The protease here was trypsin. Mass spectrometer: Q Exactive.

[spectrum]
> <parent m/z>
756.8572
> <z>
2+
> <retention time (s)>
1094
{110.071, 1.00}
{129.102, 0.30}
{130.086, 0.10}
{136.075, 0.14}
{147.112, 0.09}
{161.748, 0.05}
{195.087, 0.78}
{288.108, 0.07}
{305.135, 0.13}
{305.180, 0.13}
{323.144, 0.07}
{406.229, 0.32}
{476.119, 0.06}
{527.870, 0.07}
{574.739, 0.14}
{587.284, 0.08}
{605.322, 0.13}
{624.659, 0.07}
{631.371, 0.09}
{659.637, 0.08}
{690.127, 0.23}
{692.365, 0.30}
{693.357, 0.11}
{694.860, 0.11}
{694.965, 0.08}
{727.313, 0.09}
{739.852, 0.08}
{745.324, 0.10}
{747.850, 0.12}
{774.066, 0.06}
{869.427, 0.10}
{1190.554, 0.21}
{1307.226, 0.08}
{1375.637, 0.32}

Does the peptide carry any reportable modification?
No reportable modification.

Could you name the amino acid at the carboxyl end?
That is lysine (K).

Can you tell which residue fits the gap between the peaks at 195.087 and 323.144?
The match is glutamine (Q): gap 128.057, residue mass 128.059.

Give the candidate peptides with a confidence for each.
HGQGTYTYAQTGTK (99%)

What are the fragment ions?
110.071 = imm. H, 195.087 = b2, 1375.637 = y13, 406.229 = y4, 129.102 = y1-H2O, 1190.554 = y11, 136.075 = imm. Y, 605.322 = y6, 305.135 = b3-H2O, 305.180 = y3, 747.850 = p-H2O(2+), 745.324 = b7, 130.086 = y1-NH3, 869.427 = y8, 727.313 = b7-H2O, 147.112 = y1, 323.144 = b3

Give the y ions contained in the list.
y1, y3, y4, y6, y8, y11 and y13.

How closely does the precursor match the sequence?
Error -0.4 ppm vs. calculated m/z 756.8575.

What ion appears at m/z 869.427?
m/z 869.427, ion y8, the last 8 residues (TYAQTGTK), charge 1+.